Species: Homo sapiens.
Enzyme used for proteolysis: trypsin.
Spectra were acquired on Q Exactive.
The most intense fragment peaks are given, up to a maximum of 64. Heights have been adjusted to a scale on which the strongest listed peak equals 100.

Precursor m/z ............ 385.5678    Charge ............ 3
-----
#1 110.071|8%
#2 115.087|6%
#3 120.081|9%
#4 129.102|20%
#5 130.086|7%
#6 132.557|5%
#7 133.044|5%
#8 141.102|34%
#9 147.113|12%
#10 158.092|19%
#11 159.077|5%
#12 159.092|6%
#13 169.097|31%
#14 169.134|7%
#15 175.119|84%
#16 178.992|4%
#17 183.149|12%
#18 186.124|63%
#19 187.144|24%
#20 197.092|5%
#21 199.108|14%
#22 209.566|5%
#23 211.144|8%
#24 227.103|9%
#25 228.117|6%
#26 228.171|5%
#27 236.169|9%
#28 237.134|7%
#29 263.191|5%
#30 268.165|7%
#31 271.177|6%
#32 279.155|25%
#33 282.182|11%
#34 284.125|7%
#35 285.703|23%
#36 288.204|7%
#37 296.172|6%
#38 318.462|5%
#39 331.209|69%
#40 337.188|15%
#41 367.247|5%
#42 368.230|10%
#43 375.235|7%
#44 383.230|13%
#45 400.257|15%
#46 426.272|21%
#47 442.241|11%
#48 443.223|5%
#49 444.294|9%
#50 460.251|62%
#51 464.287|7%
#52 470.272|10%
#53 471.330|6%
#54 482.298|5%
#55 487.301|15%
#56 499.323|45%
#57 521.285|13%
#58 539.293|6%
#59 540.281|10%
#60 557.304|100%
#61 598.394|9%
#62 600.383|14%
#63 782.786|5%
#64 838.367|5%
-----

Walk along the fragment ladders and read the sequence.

The precursor at m/z 385.5678 with charge 3+ has a neutral mass of 1153.682 Da.

y ions, from the C-terminus, starting at water plus a proton (19.018):
y1 175.119: +156.101 = R
y(n) 331.209: +156.090 = a gap (could be R, or G + V, in either order)
y(n) 460.251: +129.042 = E
y(n) 557.304: +97.053 = P
Difference between MH+ and the last y ion: 597.38 = residues not identified by this step

b ions in order from the N-terminus, measured from a proton (1.007):
b1 159.077: +158.070 = T with the terminal +57.02
b3 400.257: +241.180 = a gap (could be K + L/I, in either order)
b4 499.323: +99.066 = V
b5 598.394: +99.071 = V

The steps fix (+57.02)-T(241.180 Da)VVPE(156.090 Da)R, where a mass stands for residues that they leave open.

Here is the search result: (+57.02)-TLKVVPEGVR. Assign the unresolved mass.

LK weighs 241.179, for the gap of 241.180.
GV weighs 156.090, for the gap of 156.090.
Whole peptide: calculated 1153.682 Da, measured 1153.682.

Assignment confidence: good
Fragment matches:
175.119  y1
331.209  y3
460.251  y4
557.304  y5
279.155  y5++
159.077  b1
400.257  b3
499.323  b4
598.394  b5
158.092  y1-NH3
442.241  y4-H2O
443.223  y4-NH3
539.293  y5-H2O
540.281  y5-NH3
383.230  b3-NH3
482.298  b4-NH3
471.330  a4
199.108  internal-PE-CO
227.103  internal-PE
228.171  internal-KV
284.125  internal-PEG